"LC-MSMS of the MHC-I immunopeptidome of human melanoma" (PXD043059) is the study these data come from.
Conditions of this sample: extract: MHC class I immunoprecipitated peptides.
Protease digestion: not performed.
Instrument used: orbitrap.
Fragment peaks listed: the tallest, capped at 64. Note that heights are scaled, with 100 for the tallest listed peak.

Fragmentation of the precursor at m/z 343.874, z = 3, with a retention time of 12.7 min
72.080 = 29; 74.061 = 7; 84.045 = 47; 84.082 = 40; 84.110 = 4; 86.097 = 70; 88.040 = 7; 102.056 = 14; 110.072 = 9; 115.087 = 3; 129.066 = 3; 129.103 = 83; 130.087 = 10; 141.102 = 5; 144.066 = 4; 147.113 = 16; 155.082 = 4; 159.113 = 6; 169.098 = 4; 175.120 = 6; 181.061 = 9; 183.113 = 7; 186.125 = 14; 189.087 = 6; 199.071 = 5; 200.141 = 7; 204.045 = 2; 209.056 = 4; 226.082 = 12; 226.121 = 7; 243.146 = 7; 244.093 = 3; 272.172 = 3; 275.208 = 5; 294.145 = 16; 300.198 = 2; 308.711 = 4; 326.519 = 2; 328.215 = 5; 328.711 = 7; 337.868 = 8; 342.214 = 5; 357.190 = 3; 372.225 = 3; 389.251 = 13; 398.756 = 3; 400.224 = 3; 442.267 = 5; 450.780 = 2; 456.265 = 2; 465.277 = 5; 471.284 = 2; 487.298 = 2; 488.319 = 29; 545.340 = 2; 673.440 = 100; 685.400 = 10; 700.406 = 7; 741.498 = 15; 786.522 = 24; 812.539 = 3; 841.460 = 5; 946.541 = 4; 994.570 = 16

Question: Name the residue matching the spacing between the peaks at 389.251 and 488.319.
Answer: Difference 99.068, in line with valine (V) (residue mass 99.068).

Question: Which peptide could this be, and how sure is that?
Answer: ENIGKVNKK
How sure: 0.99

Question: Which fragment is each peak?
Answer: 147.113: y1; 74.061: y1^2; 275.208: y2; 389.251: y3; 488.319: y4; 308.711: y5^2; 673.440: y6; 786.522: y7; 450.780: y8^2; 244.093: b2; 129.103: y1-18; 130.087: y1-17; 372.225: y3-17; 300.198: y5-17^2; 328.711: y6-17^2; 442.267: y8-17^2; 226.082: b2-18; 102.056: a1; 337.868: precursor-18^3; 186.125: internal GK; 243.146: internal NK; 342.214: internal KVN; 72.080: imm V; 84.045: imm E-18; 84.082: imm K-17; 86.097: imm L/I

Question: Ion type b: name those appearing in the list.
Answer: b2.